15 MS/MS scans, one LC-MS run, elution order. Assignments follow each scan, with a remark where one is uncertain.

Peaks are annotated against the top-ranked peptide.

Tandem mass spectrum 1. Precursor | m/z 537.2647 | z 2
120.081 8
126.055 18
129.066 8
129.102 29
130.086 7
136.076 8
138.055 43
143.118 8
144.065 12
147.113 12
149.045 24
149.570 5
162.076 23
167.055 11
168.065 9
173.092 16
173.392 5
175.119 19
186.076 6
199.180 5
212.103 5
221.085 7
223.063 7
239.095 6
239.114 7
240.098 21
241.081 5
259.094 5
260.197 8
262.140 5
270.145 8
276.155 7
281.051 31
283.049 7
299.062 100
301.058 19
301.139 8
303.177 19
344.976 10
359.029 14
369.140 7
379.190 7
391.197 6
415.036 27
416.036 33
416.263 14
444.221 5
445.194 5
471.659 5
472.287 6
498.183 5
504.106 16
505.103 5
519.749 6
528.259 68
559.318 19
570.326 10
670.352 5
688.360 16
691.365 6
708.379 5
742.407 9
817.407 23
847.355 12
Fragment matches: y1 at 175.119, b2-H2O at 239.114, b2-NH3 at 240.098, y2 at 303.177, b3-NH3 at 369.140, y3 at 416.263, b4-NH3 at 498.183, prec-H2O 2+ at 528.259, y4 at 559.318, y5-H2O at 670.352, y5 at 688.360, y6 at 817.407
Call: QQEEE(me)LQR (confidence 90%)
Elemental formula: C43H72N14O18
Share of listed intensity explained: 25%
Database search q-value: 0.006
Observed mass: 1072.515 Da

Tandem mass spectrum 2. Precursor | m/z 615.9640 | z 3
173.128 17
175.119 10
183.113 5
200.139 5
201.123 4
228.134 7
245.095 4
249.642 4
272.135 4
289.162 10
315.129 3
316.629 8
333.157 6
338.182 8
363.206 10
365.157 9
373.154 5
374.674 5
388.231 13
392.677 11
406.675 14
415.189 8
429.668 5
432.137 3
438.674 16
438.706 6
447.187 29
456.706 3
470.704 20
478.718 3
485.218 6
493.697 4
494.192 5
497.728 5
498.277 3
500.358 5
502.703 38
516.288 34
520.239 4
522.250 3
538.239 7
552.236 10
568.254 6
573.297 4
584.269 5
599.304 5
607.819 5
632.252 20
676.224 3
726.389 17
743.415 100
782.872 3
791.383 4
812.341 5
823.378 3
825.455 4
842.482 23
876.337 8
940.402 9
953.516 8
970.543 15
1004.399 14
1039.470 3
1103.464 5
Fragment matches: a2 at 173.128, y1 at 175.119, b2-H2O at 183.113, int. QV-CO at 200.139, b2 at 201.123, int. QV at 228.134, int. PM(ox) at 245.095, y2-NH3 at 272.135, y2 at 289.162, b5 2+ at 316.629, b3 at 338.182, b6 2+ at 365.157, int. PM(ox)Q at 373.154, y3 at 388.231, b7-H2O 2+ at 429.668, int. HMM(diox) at 432.137, b7 2+ at 438.674, b8-H2O 2+ at 493.697, b8-NH3 2+ at 494.192, y4-H2O at 498.277, b8 2+ at 502.703, y4 at 516.288, b9 2+ at 552.236, y10-NH3 2+ at 599.304, y10 2+ at 607.819, b5 at 632.252, y6-NH3 at 726.389, y6 at 743.415, y13-CH4SO 2+ at 791.383, b7-CH4SO at 812.341, y13 2+ at 823.378, y7-NH3 at 825.455, y7 at 842.482, b7 at 876.337, b8-CH4SO at 940.402, y8-NH3 at 953.516, y8 at 970.543, b8 at 1004.399, b9-CH4SO at 1039.470, b9 at 1103.464
Call: TVHMM(diox)PM(ox)QVQVQVNR (confidence 55%) or TVHM(diox)MPM(ox)QVQVQVNR (confidence 25%) or TVHM(diox)MP(ox)MQVQVQVNR (confidence 5%)
Observed mass: 1844.870 Da

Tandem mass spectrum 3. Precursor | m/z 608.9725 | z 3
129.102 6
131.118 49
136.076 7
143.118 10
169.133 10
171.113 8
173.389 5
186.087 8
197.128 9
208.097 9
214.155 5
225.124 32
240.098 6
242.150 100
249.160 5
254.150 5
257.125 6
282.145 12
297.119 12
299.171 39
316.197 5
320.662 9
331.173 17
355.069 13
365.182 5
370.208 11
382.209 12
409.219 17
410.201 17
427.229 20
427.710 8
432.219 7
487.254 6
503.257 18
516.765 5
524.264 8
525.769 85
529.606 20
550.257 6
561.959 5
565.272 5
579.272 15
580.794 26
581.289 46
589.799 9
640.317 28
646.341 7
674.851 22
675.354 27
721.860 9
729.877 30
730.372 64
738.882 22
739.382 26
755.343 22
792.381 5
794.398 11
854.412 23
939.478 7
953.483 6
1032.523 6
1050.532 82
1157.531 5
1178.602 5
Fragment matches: a2 at 214.155, b2-NH3 at 225.124, b2 at 242.150, b3 at 370.208, b4-H2O at 409.219, b4-NH3 at 410.201, b4 at 427.229, y10 2+ at 579.272, y14 2+ at 792.381, y10 at 1157.531
Call: LQQGLQP(ox)VVDHATC(cam)SR (confidence 20%) or LQQGLQPVVDH(ox)ATC(cam)SR (confidence 15%)
Observed mass: 1823.896 Da

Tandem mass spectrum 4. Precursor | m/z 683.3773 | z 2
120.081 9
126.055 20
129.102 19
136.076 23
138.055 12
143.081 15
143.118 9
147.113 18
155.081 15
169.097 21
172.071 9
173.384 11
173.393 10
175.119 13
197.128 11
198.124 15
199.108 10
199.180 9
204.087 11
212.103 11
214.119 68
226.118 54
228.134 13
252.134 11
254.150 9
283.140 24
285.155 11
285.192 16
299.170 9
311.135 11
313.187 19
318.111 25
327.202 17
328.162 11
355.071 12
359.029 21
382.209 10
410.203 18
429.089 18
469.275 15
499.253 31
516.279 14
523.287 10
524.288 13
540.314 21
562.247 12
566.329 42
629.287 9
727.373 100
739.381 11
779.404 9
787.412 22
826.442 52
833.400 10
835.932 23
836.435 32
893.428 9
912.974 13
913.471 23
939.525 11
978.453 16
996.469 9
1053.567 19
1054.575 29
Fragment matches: y1-H2O at 129.102, b2 at 143.081, y1 at 147.113, b3 at 214.119, int. AVN at 285.155, a4 at 285.192, b4 at 313.187, int. VNI at 327.202, b5-NH3 at 410.203, y6-NH3 at 499.253, y6 at 516.279, b6-NH3 at 523.287, b6 at 540.314, y8 at 727.373, y9 at 826.442, y10 at 939.525, y11 at 1053.567
Call: AAAVNIVPNS(-h2o)TGAAK (confidence 65%) or AAAVNIVPNST(-h2o)GAAK (confidence 20%)
Observed mass: 1364.740 Da

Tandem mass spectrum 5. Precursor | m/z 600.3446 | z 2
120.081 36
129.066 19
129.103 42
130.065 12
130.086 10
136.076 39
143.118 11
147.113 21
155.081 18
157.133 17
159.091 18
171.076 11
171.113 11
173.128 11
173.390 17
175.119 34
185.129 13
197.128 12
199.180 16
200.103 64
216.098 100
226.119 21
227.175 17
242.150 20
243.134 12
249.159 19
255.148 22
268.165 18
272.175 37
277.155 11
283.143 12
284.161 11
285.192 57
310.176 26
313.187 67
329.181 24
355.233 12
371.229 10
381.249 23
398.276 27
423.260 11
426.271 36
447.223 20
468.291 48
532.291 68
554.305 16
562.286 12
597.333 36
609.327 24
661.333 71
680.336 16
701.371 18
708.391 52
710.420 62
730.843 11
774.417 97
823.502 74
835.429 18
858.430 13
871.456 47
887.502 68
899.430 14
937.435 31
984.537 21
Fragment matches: b2 at 129.066, y1 at 175.119, b3 at 200.103, int. GAI at 242.150, a4 at 285.192, b4 at 313.187, int. GAIL at 355.233, a5 at 398.276, b5 at 426.271, y4-CH4SO at 468.291, y4 at 532.291, y5-CH4SO at 597.333, y5 at 661.333, y6-CH4SO at 710.420, y6 at 774.417, y7-CH4SO at 823.502, y7 at 887.502
Call: AGAILLEPIM(ox)R (confidence 95%)
Elemental formula: C53H94N14O15S
Share of listed intensity explained: 46%
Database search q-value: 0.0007
Observed mass: 1198.675 Da

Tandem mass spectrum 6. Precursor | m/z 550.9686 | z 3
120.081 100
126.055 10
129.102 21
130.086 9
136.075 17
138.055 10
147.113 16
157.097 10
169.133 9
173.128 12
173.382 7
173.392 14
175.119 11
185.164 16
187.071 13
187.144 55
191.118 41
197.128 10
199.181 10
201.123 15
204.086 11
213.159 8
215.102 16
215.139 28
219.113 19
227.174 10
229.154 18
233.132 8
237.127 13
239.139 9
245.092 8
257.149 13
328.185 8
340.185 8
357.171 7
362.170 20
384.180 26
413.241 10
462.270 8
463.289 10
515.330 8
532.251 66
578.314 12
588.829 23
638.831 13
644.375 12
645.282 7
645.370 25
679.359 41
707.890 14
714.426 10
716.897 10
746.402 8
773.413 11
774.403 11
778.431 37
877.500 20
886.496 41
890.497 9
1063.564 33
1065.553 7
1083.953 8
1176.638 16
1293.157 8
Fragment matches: F immonium at 120.081, y1-H2O at 129.102, y1-NH3 at 130.086, y1 at 147.113, int. VT-CO at 173.128, int. GE at 187.071, a2 at 191.118, int. LL-CO at 199.181, int. VT at 201.123, int. AE(me) at 215.102, b2 at 219.113, int. LL at 227.174, int. E(me)L-CO at 229.154, int. E(me)L-H2O at 239.139, int. E(me)L at 257.149, int. AE(me)L at 328.185, y6 2+ at 340.185, b3 at 362.170, int. LLGE at 413.241, y4 at 463.289, y5 at 578.314, y11 2+ at 588.829, b6 at 645.370, y6 at 679.359, y13-H2O 2+ at 707.890, y13 2+ at 716.897, b7 at 774.403, y7 at 778.431, y8 at 877.500, y10 at 1063.564, y11 at 1176.638
Call: FAE(me)LLGEVVTDSTKK (confidence 90%)
Elemental formula: C74H123N17O25
Share of listed intensity explained: 56%
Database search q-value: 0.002
Observed mass: 1649.884 Da

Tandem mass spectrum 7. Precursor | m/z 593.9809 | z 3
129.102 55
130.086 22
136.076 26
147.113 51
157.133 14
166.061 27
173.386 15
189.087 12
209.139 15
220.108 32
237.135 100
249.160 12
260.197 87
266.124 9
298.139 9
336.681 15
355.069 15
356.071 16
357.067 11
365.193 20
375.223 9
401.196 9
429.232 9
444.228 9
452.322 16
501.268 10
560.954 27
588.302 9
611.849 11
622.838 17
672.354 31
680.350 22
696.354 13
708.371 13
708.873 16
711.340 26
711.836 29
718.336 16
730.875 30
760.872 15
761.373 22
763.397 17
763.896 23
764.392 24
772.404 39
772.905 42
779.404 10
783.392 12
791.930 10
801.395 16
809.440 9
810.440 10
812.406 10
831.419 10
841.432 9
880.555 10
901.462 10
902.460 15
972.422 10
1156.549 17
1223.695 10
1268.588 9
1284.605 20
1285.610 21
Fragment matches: -
Call: not identified
Observed mass: 1778.921 Da

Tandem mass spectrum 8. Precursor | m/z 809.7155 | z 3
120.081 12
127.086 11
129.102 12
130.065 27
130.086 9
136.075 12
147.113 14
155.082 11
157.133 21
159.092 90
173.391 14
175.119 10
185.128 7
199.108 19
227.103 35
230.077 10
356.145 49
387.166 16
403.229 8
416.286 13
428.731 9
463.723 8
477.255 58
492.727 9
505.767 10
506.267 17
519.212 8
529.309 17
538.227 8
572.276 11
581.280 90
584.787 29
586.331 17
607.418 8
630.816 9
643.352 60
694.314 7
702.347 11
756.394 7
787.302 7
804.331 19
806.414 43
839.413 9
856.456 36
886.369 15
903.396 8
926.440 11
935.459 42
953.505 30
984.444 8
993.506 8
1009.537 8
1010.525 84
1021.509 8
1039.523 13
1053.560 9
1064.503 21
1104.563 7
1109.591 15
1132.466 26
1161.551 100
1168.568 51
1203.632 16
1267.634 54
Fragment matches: F immonium at 120.081, y1-H2O at 129.102, y1-NH3 at 130.086, y1 at 147.113, W immonium at 159.092, b3-NH3 at 387.166, y4 at 416.286, y8 2+ at 428.731, y9 2+ at 477.255, y10 2+ at 505.767, int. PPNNN(deam) at 538.227, b7-NH3 at 787.302, b7 at 804.331, y8 at 856.456, b8-NH3 at 886.369, b8 at 903.396, y9 at 953.505, y10-NH3 at 993.506, y10 at 1010.525, y11 at 1109.591, b10 at 1132.466
Call: QFQNGNDVNDWVGPPNNN(deam)GVIK (confidence 70%) or QFQNGNDVNDWVGPPNN(deam)NGVIK (confidence 10%) or QFQNGNDVNDWVGPPN(deam)NNGVIK (confidence 5%)
Observed mass: 2426.125 Da

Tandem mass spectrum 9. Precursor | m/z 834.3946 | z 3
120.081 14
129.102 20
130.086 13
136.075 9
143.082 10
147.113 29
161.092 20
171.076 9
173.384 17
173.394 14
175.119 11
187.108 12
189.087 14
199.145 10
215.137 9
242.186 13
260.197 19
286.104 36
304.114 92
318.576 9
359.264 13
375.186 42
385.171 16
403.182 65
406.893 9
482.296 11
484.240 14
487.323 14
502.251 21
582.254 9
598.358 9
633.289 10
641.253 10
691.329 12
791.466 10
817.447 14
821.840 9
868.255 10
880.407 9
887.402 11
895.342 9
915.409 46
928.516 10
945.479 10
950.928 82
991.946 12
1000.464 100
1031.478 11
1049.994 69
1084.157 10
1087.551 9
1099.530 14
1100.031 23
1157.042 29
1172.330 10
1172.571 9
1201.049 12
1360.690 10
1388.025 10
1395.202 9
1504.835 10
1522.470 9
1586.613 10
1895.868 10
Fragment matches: F immonium at 120.081, y1-H2O at 129.102, y1-NH3 at 130.086, y1 at 147.113, a2 at 161.092, b2-H2O at 171.076, b2 at 189.087, int. VV at 199.145, y2-H2O at 242.186, y2 at 260.197, b3-H2O at 286.104, b3 at 304.114, y3 at 359.264, a4 at 375.186, b4-H2O at 385.171, b4 at 403.182, b5-H2O at 484.240, y4 at 487.323, b5 at 502.251, b9 at 880.407, y16 2+ at 915.409, y17 2+ at 950.928, y18-NH3 2+ at 991.946, y18 2+ at 1000.464, y19 2+ at 1049.994, y20 2+ at 1099.530, y20 2+ 13C at 1100.031, y21 2+ at 1157.042
Call: TSDVVVAGEFDQGSDEENIQVLK + a sodium ion in place of a proton (+21.982 Da) (site open) (confidence 90%)
Observed mass: 2500.162 Da

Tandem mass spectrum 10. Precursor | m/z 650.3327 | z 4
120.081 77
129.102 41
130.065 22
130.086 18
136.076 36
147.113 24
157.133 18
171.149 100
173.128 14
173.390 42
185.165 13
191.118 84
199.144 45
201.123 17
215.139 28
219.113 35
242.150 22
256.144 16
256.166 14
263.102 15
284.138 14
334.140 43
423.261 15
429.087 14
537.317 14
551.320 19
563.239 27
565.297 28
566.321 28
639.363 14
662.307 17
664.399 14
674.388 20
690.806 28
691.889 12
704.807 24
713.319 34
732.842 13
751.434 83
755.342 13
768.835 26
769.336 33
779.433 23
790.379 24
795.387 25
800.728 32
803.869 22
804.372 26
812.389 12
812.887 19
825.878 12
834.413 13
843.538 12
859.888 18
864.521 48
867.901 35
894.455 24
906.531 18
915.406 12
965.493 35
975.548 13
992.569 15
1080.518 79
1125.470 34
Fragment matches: y1-H2O at 129.102, y1-NH3 at 130.086, Y immonium at 136.076, y1 at 147.113, a2 at 171.149, b2 at 199.144, b3 at 256.166, y3 at 423.261, y4 at 551.320, b12 2+ at 662.307, y5 at 664.399, y6 at 751.434, y20 3+ at 800.728, b14 2+ at 803.869, b14 2+ 13C at 804.372, y7 at 864.521, b15 2+ at 867.901, y8-NH3 at 975.548, y8 at 992.569
Call: VVGGEDARPHSW(diox)PWQISLQYLK (confidence 30%)
Observed mass: 2597.302 Da

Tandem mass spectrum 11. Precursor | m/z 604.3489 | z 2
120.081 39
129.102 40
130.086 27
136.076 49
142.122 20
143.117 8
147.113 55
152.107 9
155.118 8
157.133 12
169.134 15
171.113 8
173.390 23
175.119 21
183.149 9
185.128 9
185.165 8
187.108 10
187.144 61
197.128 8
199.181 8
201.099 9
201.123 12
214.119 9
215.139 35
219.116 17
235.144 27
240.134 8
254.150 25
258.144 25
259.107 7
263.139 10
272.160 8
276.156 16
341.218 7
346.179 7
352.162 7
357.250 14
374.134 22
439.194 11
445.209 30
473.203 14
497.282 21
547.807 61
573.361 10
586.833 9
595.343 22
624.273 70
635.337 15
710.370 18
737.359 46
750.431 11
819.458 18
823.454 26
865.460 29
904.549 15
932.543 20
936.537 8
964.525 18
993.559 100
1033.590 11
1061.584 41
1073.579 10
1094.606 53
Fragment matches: y1-H2O at 129.102, y1-NH3 at 130.086, int. GL-CO at 143.117, y1 at 147.113, int. LA-CO at 157.133, int. GL at 171.113, int. LA at 185.128, a2 at 187.144, b2-H2O at 197.128, b2 at 215.139, b3-H2O at 254.150, y2-H2O at 258.144, b3 at 272.160, y2 at 276.156, y9 2+ at 497.282, y10 2+ at 547.807, y5 at 573.361, prec-H2O 2+ at 595.343, b6 at 635.337, y6 at 710.370, b8 at 819.458, y7 at 823.454, a9 at 904.549, b9 at 932.543, y8 at 936.537, y9 at 993.559, a10 at 1033.590, b10 at 1061.584, y10 at 1094.606
Call: LTGLLDLALEK with a sodium ion in place of a proton (+21.982 Da) (unlocalised) (confidence 90%)
Observed mass: 1206.683 Da

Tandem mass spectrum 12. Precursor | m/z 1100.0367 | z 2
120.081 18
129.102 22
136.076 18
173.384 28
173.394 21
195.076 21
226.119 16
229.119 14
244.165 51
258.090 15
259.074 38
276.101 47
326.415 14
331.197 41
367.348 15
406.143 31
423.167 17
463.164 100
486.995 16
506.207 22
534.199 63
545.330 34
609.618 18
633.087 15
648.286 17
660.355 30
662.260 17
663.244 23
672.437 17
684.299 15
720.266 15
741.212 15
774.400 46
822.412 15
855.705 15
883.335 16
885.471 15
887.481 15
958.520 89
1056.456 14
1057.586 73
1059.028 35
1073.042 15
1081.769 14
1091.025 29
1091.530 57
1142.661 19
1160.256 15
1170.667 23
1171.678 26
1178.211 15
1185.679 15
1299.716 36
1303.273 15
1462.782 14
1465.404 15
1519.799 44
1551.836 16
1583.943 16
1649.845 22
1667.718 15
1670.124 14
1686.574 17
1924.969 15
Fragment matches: F immonium at 120.081, y1-H2O at 129.102, Y immonium at 136.076, int. DL at 229.119, y2 at 244.165, b2-H2O at 258.090, b2-NH3 at 259.074, b2 at 276.101, y3 at 331.197, b3-NH3 at 406.143, b3 at 423.167, b4-NH3 at 463.164, b5-NH3 at 534.199, y5 at 545.330, y6 at 660.355, b6-H2O at 662.260, b6-NH3 at 663.244, b7-NH3 at 720.266, y7 at 774.400, b8-NH3 at 883.335, y8 at 887.481, y9 at 958.520, y10 at 1057.586, prec-H2O 2+ at 1091.025, prec-NH3 2+ at 1091.530, y12 at 1299.716, y13 at 1462.782, y14 at 1519.799
Call: QM(ox)FGAEGYE(me)VVAINDLTSPK (confidence 60%)
Observed mass: 2198.059 Da

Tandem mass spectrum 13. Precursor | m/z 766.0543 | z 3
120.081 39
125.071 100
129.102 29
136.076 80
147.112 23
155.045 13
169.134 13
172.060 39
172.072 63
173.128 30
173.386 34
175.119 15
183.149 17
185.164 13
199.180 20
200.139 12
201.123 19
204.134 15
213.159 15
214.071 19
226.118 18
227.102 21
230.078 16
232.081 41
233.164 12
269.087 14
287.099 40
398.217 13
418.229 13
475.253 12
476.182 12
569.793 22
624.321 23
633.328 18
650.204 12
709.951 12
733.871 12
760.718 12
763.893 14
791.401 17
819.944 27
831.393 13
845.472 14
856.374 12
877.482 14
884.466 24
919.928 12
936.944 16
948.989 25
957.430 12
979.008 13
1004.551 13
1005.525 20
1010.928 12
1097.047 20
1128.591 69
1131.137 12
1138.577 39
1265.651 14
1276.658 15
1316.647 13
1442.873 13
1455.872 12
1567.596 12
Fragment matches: F immonium at 120.081, y1-H2O at 129.102, y1 at 147.112, b2-NH3 at 155.045, b2 at 172.072, y2 at 204.134, b3-H2O at 269.087, b3 at 287.099, int. FLH at 398.217, y4 at 418.229, y12-H2O 2+ at 624.321, y12 2+ at 633.328, y15 2+ at 819.944, y8 at 845.472, y16 2+ at 884.466, y17 2+ at 948.989, y18 2+ at 1005.525, y11 at 1128.591, y12 at 1265.651
Call: NGDLEEIFLHPGESVIQVS(fo)GK (confidence 85%)
Elemental formula: C101H158N26O35
Share of listed intensity explained: 35%
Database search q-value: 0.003
Observed mass: 2295.141 Da

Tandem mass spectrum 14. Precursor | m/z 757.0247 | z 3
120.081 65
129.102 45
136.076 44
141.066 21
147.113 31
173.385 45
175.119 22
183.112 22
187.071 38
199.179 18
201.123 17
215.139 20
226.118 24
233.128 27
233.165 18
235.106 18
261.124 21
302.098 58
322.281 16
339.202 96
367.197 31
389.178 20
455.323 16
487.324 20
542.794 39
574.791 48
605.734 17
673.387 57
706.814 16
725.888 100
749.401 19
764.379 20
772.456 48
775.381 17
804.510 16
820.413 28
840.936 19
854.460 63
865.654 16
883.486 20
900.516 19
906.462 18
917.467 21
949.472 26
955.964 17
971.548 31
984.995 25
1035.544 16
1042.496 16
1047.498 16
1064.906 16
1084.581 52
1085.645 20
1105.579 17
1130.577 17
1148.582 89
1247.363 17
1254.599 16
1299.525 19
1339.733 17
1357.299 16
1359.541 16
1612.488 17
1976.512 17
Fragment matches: y1-H2O at 129.102, y1 at 147.113, b2 at 187.071, b3 at 302.098, y4 at 487.324, y6 at 673.387, y7 at 772.456, y15 2+ at 840.936, y8-NH3 at 883.486, y8 at 900.516, y9 at 971.548
Call: ADDASEANM(ox)ELLAQVGENLLK + a sodium ion in place of a proton (+21.982 Da) (site open) (confidence 40%)
Observed mass: 2268.052 Da

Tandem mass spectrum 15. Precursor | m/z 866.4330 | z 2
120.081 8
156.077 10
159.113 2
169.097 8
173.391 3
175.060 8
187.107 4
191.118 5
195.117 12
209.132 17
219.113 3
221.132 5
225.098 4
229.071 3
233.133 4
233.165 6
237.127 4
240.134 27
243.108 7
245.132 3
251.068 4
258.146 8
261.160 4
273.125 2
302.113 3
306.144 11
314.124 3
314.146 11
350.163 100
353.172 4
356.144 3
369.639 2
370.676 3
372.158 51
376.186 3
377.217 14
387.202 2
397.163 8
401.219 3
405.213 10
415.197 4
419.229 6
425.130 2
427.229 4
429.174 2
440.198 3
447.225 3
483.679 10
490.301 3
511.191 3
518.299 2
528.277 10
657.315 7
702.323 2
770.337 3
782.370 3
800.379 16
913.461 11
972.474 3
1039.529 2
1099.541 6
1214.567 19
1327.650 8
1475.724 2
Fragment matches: F immonium at 120.081, y1 at 156.077, a2 at 159.113, b2-H2O at 169.097, b2 at 187.107, y2-H2O at 225.098, b3-H2O at 240.134, y2 at 243.108, b3 at 258.146, int. SAF at 306.144, y3 at 314.146, int. FID at 376.186, a4 at 377.217, b4-H2O at 387.202, b4 at 405.213, int. IDW at 415.197, int. SAFI at 419.229, y4 at 427.229, int. AFID at 447.225, a5 at 490.301, b5 at 518.299, y5 at 528.277, y6 at 657.315, y7-H2O at 782.370, y7 at 800.379, y8 at 913.461, y9 at 1099.541, y10 at 1214.567, y11 at 1327.650
Call: VSAFIDWIE(me)ETIASH (confidence 85%)
Elemental formula: C80H118N18O25
Share of listed intensity explained: 44%
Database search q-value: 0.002
Observed mass: 1730.851 Da

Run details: The sample: organism: human gut microbiota; material: fecal microbes (stool). Digestion: trypsin. Spectra from Orbitrap Fusion, fragmentation method HCD.